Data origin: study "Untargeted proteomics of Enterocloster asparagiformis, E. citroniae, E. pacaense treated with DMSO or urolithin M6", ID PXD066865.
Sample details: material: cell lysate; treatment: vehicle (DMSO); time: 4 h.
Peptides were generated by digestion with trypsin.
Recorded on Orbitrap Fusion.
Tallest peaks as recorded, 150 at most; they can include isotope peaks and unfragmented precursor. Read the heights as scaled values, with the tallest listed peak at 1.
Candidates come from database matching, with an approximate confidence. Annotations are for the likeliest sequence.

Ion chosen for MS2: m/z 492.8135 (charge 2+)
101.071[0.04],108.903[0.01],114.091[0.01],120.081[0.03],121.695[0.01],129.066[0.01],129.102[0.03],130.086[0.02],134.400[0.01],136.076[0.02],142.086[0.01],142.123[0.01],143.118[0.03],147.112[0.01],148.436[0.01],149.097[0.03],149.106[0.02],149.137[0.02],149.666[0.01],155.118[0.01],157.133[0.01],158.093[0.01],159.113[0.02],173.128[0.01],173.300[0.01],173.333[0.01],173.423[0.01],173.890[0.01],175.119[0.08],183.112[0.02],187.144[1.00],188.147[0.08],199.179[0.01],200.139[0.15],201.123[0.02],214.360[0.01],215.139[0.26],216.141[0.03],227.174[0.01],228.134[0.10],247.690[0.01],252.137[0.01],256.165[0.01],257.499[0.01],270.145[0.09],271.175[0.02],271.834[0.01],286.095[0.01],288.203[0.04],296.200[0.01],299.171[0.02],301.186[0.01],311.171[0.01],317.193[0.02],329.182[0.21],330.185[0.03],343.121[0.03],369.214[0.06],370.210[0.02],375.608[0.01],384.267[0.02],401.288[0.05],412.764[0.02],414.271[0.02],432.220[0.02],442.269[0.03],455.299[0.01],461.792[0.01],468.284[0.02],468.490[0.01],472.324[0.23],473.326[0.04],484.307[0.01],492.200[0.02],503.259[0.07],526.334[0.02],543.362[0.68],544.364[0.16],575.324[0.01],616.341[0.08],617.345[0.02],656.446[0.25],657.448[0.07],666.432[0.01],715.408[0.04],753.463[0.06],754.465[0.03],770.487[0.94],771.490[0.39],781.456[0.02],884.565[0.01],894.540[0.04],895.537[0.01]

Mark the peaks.
175.119: y1, 288.203: y2, 401.288: y3, 472.324: y4, 543.362: y5, 656.446: y6, 770.487: y7, 215.139: b2, 329.182: b3, 442.269: b4, 158.093: y1-NH3, 271.175: y2-NH3, 455.299: y4-NH3, 526.334: y5-NH3, 753.463: y7-NH3, 311.171: b3-H2O, 187.144: a2, 301.186: a3, 414.271: a4, 199.179: LL-CO internal, 200.139: LN-CO internal, 227.174: LL internal, 228.134: LN internal, 256.165: IAA internal, 299.171: NIA internal, 370.210: NIAA internal, 188.147: a2 iso1, 216.141: b2 iso1, 330.185: b3 iso1, 473.326: y4 iso1, 544.364: y5 iso1, 657.448: y6 iso1, 754.465: y7-NH3 iso1, 771.490: y7 iso1

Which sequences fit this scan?
TLNIAALLR
Confidence: 99%

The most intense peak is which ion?
The peak at m/z 187.144 comes from a2, that is, the first 2 residues (TL), charge 1+, minus CO.

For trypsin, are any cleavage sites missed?
None.

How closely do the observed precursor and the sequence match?
The error is -0.3 ppm, given a calculated m/z of 492.8137.

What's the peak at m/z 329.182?
The identity of the m/z 329.182 peak is b3: the first 3 residues (TLN), charge 1+.